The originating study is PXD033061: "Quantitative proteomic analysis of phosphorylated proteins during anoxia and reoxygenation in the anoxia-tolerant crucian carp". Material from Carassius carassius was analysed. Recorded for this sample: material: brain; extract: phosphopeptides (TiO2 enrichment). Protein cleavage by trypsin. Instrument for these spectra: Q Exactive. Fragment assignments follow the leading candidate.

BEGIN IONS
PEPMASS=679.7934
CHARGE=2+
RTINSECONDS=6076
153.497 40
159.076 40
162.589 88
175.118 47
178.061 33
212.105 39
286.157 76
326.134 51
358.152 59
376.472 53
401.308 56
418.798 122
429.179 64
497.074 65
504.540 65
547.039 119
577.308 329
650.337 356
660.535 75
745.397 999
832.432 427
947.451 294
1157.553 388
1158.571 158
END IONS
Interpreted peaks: {"y1+": 175.118, "y5+": 577.308, "y7+": 745.397, "y8+": 832.432, "y9+": 947.451, "b4-H3PO4+": 429.179, "int. SA": 159.076}
Ranked matches:
  MS[Phospho]LDSPAPFSAR	highly likely
Molecular formula: C55H88N15O21PS; Precursor mass error: -1.1 ppm; Bond coverage: 5 of 11